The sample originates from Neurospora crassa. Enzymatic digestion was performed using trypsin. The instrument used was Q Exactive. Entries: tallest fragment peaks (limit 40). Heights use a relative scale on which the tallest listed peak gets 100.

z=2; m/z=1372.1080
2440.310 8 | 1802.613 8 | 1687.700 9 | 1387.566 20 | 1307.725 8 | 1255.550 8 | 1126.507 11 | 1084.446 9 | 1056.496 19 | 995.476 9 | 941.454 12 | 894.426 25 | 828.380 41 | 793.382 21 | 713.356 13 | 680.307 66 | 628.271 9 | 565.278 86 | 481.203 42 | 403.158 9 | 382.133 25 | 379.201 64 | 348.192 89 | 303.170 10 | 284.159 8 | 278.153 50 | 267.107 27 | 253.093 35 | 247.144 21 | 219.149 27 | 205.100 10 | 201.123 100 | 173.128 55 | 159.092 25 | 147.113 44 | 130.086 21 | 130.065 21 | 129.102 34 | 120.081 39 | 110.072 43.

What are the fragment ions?
147.113 is y_1 +K, 278.153 is y_2 +M, 379.201 is y_3 +T, 565.278 is y_4 +W, 680.307 is y_5 +D, 793.382 is y_6 +I, 894.426 is y_7 +T, 995.476 is y_8 +T, 1126.507 is y_9 +M, 1255.550 is y_10 +E, 1687.700 is y_14, 1084.446 is y_18++, 201.123 is b_2 +TV, 348.192 is b_3 +F, 713.356 is b_6 +VEH, 828.380 is b_7 +D, 941.454 is b_8 +L, 1056.496 is b_9 +D, 1387.566 is b_12 +SED, 129.102 is y_1-H2O, 130.086 is y_1-NH3, 173.128 is a_2, 219.149 is int VF-CO, 247.144 is int VF, 253.093 is int HD, 267.107 is int EH, 382.133 is int EHD, 403.158 is int DWT, 481.203 is int VEHD, 110.072 is imm. H, 120.081 is imm. F, 159.092 is imm. W

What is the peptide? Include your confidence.
  TVFVEHDLDSEDTEMTTIDWTMK: 99%